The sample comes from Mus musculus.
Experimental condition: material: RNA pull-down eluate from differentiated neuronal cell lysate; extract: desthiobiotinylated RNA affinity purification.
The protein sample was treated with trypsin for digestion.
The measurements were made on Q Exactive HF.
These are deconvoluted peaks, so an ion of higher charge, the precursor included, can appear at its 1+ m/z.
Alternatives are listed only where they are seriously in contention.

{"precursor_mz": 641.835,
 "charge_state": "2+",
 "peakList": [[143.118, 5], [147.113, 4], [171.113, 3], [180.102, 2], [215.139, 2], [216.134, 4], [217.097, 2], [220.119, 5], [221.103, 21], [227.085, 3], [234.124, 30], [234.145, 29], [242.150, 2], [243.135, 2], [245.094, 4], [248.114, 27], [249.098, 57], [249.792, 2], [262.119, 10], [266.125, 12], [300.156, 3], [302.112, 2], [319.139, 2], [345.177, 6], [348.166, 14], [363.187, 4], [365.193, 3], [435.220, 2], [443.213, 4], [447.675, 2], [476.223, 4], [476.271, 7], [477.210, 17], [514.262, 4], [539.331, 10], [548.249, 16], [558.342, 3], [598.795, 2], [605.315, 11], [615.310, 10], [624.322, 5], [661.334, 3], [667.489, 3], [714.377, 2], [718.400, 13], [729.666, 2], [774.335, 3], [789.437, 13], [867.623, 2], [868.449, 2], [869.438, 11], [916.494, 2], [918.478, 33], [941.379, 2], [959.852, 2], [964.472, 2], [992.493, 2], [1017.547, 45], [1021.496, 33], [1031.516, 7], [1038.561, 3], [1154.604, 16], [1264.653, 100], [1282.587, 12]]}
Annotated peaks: 147.11 -> y1, 234.15 -> y2, 363.19 -> y3, 476.27 -> y4, 605.32 -> y5, 718.40 -> y6, 789.44 -> y7, 918.48 -> y8, 1017.55 -> y9, 1154.60 -> y10, 266.13 -> b2, 365.19 -> b3, 216.13 -> y2-H2O, 345.18 -> y3-H2O, 248.11 -> b2-H2O, 249.10 -> b2-NH3, 348.17 -> b3-NH3, 476.22 -> b4-H2O, 477.21 -> b4-NH3, 548.25 -> b5-NH3, 661.33 -> b6-NH3, 1031.52 -> b9-H2O, 215.14 -> internal IE-CO, 243.14 -> internal IE, 300.16 -> internal VEA, 443.21 -> internal EAIE
Matches:
* QHVEAIELESK [99%]
Modified residues: none
Formula: C55H91N15O20
Theoretical neutral mass: 1281.6565 Da
Share of listed intensity explained: 53%
Backbone bonds with an ion: 10 of 10